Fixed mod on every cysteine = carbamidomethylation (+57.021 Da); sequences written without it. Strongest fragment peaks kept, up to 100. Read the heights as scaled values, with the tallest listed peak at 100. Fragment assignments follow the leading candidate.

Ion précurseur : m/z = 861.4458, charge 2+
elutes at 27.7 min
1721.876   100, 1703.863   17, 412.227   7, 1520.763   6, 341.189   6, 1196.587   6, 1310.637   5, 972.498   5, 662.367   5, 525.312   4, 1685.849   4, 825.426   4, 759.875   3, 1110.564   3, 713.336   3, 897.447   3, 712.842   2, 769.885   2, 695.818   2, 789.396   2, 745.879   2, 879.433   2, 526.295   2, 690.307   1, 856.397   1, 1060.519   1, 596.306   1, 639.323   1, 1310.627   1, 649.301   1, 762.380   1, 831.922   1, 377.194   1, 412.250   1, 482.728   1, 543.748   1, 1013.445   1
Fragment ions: y3 341.189; y4 412.227; y5 525.312; y6 662.367; y7 825.426; y8 972.498; y10 1196.587; y11 1310.637; y12 2+ 712.842; b4 412.250; b5 526.295; b8 897.447; b9 1060.519; b13 2+ 759.875; b6-NH3 596.306; b8-H2O 879.433; precursor 1721.876
Assignment: ALLNNSHFYHLAHGK (prob. 0.99)
PTMs: none; Monoisotopic mass: 1720.8798 Da; Backbone bonds with an ion: 10 of 14; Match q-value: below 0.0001; Protein: Dihydrolipoyl dehydrogenase, mitochondrial (DLD, F1N206); Position in protein: 90-104; Organism: Bos taurus; Measured neutral mass: 1720.877 Da; Order not shown by the fragments: A1-L3, S6-H7, G14-K15

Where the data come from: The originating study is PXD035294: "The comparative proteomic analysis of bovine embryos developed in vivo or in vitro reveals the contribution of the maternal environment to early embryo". The sample was taken from Bos taurus. Sample conditions: material: pool of 4 embryos; time: 8-12 cell stage. The proteins underwent trypsin digestion. Tandem mass spectra were obtained on timsTOF.